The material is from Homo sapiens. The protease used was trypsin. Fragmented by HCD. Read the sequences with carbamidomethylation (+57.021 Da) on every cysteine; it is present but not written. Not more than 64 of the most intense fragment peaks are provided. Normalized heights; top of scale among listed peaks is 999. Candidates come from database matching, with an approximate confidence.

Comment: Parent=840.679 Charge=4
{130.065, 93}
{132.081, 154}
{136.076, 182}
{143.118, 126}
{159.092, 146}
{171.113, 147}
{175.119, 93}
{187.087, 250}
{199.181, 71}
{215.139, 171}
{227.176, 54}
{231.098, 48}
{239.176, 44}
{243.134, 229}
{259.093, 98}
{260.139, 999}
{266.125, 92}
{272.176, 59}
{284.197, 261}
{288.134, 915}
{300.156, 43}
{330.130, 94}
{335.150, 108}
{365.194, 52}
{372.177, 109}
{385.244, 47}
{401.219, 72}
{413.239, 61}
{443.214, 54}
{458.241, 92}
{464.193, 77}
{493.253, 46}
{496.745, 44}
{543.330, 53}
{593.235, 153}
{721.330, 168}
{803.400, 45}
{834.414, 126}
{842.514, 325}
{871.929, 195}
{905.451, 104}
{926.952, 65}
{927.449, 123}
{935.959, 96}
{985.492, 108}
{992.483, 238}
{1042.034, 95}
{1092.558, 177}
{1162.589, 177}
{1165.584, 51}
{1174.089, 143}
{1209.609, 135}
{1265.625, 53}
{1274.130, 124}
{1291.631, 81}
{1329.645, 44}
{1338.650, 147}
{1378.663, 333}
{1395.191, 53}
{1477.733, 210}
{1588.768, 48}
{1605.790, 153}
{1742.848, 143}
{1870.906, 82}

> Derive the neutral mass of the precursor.
Evaluating 4 × (m/z − 1.00728) gives 3358.687 Da.

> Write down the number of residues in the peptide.
The peptide has 29 residues.

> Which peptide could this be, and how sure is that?
TWLGLLEEAYTLVQHQVSEGLSALKEECR
Assignment confidence: 99%

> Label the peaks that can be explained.
- 136.076: immonium Y
- 143.118: internal LG-CO
- 159.092: immonium W
- 171.113: internal LG
- 175.119: y1
- 199.181: internal LL-CO
- 215.139: internal TL
- 227.176: internal LL
- 231.098: internal EE-CO
- 243.134: internal LE
- 259.093: internal EE
- 260.139: a2
- 266.125: internal QH
- 284.197: internal LGL
- 288.134: b2
- 300.156: internal EGL
- 330.130: internal EEA
- 335.150: y2
- 365.194: internal VQH
- 372.177: internal LEE
- 385.244: internal LSAL
- 401.219: b3
- 413.239: internal GLLE
- 443.214: internal LEEA
- 458.241: b4
- 464.193: y3
- 493.253: y13³⁺
- 496.745: y8²⁺
- 593.235: y4
- 721.330: y5
- 803.400: y14²⁺
- 834.414: y6
- 871.929: y15²⁺
- 905.451: y7
- 926.952: y16-H2O²⁺
- 927.449: y16-NH3²⁺
- 935.959: y16²⁺
- 985.492: y17²⁺
- 992.483: y8
- 1042.034: y18²⁺
- 1092.558: y19²⁺
- 1162.589: y10
- 1165.584: y20-NH3²⁺
- 1174.089: y20²⁺
- 1209.609: y21²⁺
- 1265.625: y22-NH3²⁺
- 1274.130: y22²⁺
- 1291.631: y11
- 1329.645: y23-H2O²⁺
- 1338.650: y23²⁺
- 1378.663: y12
- 1395.191: y24²⁺
- 1477.733: y13
- 1588.768: y14-NH3
- 1605.790: y14
- 1742.848: y15
- 1870.906: y16

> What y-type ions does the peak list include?
y1, y2, y3, y4, y5, y6, y7, y8, y10, y11, y12, y13, y14, y15, y16, y17, y18, y19, y20, y21, y22, y23 and y24.